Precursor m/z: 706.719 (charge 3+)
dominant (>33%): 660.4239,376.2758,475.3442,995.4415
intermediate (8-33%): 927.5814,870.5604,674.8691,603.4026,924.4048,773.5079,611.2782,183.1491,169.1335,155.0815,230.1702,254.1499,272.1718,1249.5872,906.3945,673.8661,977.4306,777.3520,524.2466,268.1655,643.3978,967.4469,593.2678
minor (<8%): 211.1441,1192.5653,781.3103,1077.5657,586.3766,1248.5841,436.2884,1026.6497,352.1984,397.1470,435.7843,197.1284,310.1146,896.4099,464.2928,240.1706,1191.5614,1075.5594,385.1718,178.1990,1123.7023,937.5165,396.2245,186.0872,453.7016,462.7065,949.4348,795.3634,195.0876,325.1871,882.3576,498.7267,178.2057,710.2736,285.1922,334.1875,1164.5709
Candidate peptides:
- LTHGDSPSEAPVGPLGQVK(tmt) 99%
Molecular formula: C90[13C]4H153N24[15N]O30 | Theoretical neutral mass: 2117.1320 Da | Explained intensity: 81% | Bonds covered: 14 of 18 | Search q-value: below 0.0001 | Source protein: Extended synaptotagmin-1 (Esyt1, Q3U7R1) | Position in protein: 946-964 | Residues the ladder does not order: L1-H3, G4-D5, P7-S8
Annotated peaks:
mz,ion
660.4239,y4
376.2758,y1
475.3442,y2
995.4415,b10
927.5814,y7
870.5604,y6
603.4026,y3
924.4048,b9
773.5079,y5
611.2782,b6
183.1491,internal-PL-CO
155.0815,internal-GP
230.1702,tag ion
254.1499,internal-PVG
906.3945,b9-H2O
977.4306,b10-H2O
777.3520,b8-H2O
524.2466,b5
268.1655,internal-APV
643.3978,y4-NH3
967.4469,a10
593.2678,b6-H2O
211.1441,internal-PL
586.3766,y3-NH3
1248.5841,b13
1026.6497,y8
352.1984,b3
397.1470,internal-HGDS
435.7843,y6²⁺
197.1284,b2-H2O
310.1146,internal-HGD
896.4099,a9
464.2928,y7²⁺
1191.5614,b12
385.1718,internal-PSEA
1123.7023,y9
396.2245,internal-PLGQ
186.0872,internal-GQ
453.7016,b9-H2O²⁺
462.7065,b9²⁺
795.3634,b8
195.0876,internal-HG
325.1871,internal-APVG
334.1875,b3-H2O

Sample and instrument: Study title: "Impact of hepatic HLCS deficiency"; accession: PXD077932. organism=Mus musculus. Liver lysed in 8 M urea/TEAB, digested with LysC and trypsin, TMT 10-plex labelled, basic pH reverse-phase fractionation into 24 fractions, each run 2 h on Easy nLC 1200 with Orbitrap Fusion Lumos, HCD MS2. Experimental condition: run type: fraction series; material: liver; genotype: Hlcs floxed; time: 24 h fasted; tmt mix: eGFP-injected control and iCre-injected Hlcs liver knockout; fraction: 17. The protease used was trypsin. MS2 spectra: HCD, acquired on Orbitrap Fusion Lumos.